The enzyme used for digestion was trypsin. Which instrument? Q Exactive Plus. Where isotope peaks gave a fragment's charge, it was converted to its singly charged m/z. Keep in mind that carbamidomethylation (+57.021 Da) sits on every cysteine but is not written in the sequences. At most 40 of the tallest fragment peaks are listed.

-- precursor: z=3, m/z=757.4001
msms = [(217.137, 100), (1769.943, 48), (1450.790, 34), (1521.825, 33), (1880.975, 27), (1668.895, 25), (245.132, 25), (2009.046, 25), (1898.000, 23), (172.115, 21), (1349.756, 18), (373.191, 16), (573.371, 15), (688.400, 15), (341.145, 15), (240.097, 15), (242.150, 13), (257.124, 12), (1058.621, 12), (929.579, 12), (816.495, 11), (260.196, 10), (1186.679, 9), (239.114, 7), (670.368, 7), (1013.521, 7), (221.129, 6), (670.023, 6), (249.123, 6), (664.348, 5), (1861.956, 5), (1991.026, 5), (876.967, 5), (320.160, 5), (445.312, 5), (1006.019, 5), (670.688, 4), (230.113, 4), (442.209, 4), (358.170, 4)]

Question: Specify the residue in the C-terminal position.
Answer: K (lysine).

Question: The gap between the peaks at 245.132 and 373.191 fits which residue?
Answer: Taking the difference yields 128.059, in agreement with glutamine (Q), residue mass 128.059.

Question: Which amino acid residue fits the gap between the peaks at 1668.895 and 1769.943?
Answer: Gap: 101.048 | Match: threonine (T) | Residue mass: 101.048

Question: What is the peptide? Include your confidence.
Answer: MLQQTFATYQELKDQGKIK, 99%

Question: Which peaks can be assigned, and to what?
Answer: a2 at 217.137, internal-TF-CO at 221.129, internal-QT at 230.113, internal-LQ at 242.150, b2 at 245.132, internal-TF at 249.123, internal-QQ at 257.124, y2 at 260.196, internal-TFA at 320.160, internal-QQT at 358.170, b3 at 373.191, y4 at 445.312, y5 at 573.371, y6 at 688.400, y7 at 816.495, y15-NH3²⁺ at 876.967, y8 at 929.579, y9 at 1058.621, y10 at 1186.679, y12 at 1450.790, y13 at 1521.825, y14 at 1668.895, y15 at 1769.943, y16-NH3 at 1880.975, y16 at 1898.000, y17-NH3 at 2009.046